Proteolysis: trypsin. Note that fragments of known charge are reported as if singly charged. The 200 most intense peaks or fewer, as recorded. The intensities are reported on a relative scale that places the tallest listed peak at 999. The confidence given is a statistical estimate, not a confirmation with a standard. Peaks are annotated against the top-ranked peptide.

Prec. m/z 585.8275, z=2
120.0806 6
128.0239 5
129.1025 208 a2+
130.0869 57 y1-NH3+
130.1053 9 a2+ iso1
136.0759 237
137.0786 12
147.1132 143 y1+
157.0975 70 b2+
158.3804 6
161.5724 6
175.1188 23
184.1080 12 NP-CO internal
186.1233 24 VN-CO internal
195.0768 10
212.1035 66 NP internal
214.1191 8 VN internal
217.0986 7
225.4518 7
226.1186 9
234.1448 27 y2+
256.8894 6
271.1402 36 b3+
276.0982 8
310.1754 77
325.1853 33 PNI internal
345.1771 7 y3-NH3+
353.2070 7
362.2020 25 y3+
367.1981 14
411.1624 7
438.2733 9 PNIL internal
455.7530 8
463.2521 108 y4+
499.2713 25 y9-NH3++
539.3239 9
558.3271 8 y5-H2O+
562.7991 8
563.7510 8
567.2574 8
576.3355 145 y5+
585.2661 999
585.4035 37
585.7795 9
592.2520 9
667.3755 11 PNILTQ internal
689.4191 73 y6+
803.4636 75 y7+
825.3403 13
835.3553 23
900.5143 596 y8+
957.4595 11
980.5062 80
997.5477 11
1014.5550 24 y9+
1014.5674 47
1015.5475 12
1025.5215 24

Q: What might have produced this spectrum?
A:
* GVNPNILTQSK	99%

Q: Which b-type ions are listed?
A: b2 and b3.

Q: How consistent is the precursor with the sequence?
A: The theoretical value, m/z 585.8275, yields a relative error of 0.0 ppm.

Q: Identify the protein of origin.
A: Cysteine-rich with EGF-like domain protein 2 isoform X1 (LOC113494581, A0A7E5VKD6, Trichoplusia ni), residues 29 to 39.